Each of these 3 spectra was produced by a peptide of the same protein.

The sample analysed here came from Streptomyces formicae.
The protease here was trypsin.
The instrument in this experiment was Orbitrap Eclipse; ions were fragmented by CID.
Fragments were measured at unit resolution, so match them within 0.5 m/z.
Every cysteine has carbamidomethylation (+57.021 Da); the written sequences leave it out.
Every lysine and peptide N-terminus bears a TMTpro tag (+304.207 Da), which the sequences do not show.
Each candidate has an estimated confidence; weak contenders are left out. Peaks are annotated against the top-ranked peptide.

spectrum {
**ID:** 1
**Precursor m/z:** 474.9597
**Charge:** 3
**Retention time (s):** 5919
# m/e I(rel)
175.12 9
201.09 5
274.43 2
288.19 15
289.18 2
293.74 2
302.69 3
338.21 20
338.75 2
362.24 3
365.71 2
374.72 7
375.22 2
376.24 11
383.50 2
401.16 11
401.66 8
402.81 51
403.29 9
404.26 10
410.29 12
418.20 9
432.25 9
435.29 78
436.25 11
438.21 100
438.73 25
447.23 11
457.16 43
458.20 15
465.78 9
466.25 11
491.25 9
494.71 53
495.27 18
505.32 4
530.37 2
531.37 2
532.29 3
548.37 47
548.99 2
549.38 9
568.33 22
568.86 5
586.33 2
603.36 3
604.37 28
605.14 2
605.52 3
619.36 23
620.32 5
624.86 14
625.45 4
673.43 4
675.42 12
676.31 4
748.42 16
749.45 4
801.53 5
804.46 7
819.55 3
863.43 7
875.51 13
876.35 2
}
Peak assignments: 175.12 [y1+], 288.19 [y2+], 435.29 [y3+], 548.37 [y4+], 619.36 [y5+], 748.42 [y6+], 374.72 [y6++], 819.55 [y7+], 410.29 [y7++], 505.32 [b2+], 604.37 [b3+], 675.42 [b4+], 804.46 [b5+], 402.81 [b5++], 875.51 [b6+], 438.21 [b6++], 494.71 [b7++], 568.33 [b8++], 624.86 [b9++], 530.37 [y4-H2O+], 531.37 [y4-NH3+], 365.71 [y6-H2O++], 418.20 [b1+ or y3-NH3+], 436.25 [y3+ M+1], 620.32 [y5+ M+1], 676.31 [b4+ M+1], 749.45 [y6+ M+1], 876.35 [b6+ M+1]
Assignment: LSVAEALFLR
Conf.: firm

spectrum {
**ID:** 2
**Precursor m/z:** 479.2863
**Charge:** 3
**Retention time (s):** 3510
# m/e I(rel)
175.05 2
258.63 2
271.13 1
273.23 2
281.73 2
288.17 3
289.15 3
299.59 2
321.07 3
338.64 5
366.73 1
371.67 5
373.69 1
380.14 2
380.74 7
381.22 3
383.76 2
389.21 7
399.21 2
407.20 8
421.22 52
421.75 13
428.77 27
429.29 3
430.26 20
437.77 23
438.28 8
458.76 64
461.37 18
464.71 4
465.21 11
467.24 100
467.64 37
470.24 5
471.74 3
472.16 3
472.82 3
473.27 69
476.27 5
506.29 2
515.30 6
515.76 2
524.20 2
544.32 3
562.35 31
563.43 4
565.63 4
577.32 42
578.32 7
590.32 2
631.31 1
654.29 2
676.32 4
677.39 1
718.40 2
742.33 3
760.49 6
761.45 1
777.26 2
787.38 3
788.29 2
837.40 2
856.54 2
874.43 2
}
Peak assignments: 288.17 [y2+], 476.27 [y4+], 577.32 [y5+], 289.15 [y5++], 676.32 [y6+], 338.64 [y6++], 874.43 [y8+], 437.77 [y8++], 461.37 [b2+], 562.35 [b3+], 760.49 [b5+], 430.26 [b6++], 428.77 [y8-H2O++], 544.32 [b3-H2O+], 371.67 [b5-H2O++], 421.22 [b6-H2O++], 471.74 [b7-H2O++], 515.30 [b8-H2O++], 473.27 [parent-H2O+++], 563.43 [b3+ M+1], 578.32 [y5+ M+1], 677.39 [y6+ M+1], 761.45 [b5+ M+1]
Assignment: VGTPTVTSTLR
Conf.: firm

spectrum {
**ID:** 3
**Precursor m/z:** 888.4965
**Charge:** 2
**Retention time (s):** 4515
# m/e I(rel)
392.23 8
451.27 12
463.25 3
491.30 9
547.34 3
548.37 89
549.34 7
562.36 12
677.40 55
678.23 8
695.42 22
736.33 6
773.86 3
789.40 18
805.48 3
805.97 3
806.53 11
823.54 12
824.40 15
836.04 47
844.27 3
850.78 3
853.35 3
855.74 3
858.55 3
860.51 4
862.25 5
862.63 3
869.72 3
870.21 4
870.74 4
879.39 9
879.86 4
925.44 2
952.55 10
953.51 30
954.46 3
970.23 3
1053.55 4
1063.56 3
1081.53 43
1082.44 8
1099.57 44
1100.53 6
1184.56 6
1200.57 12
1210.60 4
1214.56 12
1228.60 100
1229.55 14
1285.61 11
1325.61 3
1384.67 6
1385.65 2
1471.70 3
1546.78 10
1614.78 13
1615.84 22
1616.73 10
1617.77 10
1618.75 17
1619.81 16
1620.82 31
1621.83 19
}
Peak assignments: 451.27 [y1+], 548.37 [y2+], 695.42 [y3+], 823.54 [y4+], 952.55 [y5+], 1099.57 [y6+], 1214.56 [y7+], 1285.61 [y8+], 1384.67 [y9+], 392.23 [b1+], 491.30 [b2+], 562.36 [b3+], 677.40 [b4+], 824.40 [b5+], 953.51 [b6+], 1081.53 [b7+], 1228.60 [b8+], 1325.61 [b9+], 805.48 [y4-H2O+], 1063.56 [b7-H2O+], 1210.60 [b8-H2O+], 463.25 [a2+], 925.44 [a6+], 1053.55 [a7+], 1200.57 [a8+], 806.53 [y4-NH3+ or b5-H2O+], 879.39 [parent-H2O++], 549.34 [y2+ M+1], 678.23 [b4+ M+1], 954.46 [b6+ M+1], 1082.44 [b7+ M+1], 1100.53 [y6+ M+1], 1229.55 [b8+ M+1], 1385.65 [y9+ M+1]
Assignment: SVADFEQFPK
Conf.: firm

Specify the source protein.
Catalyzes the cleavage of p-aminobenzoyl-glutamate to p-aminobenzoate and glutamate, subunit A (KY5_0868, A0A291Q315).

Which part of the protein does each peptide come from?
SVADFEQFPK (29-38), VGTPTVTSTLR (189-199), LSVAEALFLR (437-446).

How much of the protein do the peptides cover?
31 of 451 residues covered (7%).